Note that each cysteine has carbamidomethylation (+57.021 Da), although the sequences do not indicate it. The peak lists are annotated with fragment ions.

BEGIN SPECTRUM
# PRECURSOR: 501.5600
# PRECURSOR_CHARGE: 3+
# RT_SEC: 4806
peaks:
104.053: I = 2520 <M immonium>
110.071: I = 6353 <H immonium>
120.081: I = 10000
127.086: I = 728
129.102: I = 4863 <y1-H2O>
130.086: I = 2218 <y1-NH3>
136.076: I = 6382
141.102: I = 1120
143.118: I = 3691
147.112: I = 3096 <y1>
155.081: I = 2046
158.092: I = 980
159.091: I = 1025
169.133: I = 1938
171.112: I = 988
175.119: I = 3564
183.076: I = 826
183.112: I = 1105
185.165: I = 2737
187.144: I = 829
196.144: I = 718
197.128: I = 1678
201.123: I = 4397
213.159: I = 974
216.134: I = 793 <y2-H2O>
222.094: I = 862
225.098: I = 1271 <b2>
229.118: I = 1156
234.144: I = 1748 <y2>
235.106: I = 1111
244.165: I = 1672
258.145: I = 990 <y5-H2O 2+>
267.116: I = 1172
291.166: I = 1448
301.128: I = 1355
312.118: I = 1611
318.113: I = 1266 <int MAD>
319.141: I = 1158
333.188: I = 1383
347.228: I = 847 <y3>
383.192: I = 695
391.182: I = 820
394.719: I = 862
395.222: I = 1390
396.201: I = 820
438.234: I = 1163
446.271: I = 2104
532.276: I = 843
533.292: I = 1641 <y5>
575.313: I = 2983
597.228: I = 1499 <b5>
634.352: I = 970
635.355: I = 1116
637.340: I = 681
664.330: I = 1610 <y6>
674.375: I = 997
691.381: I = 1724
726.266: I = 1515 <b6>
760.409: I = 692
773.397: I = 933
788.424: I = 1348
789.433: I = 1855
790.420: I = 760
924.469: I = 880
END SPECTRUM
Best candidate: HSEQDELMADISK
Confidence in the match: 0.80
Runners-up: HSQ[+0.9840]QDELMADISK, 0.05; HSQQ[+0.9840]DELMADISK, 0.05

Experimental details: Sample source (organism): Homo sapiens. Sample details: material: colon mucosa biopsy (sigmoid); clinical group: ulcerative colitis (non-inflamed tissue); method: nanoLC C18, Q Exactive Plus, positive DDA, label-free. The digesting enzyme was trypsin. Fragmentation was carried out by HCD.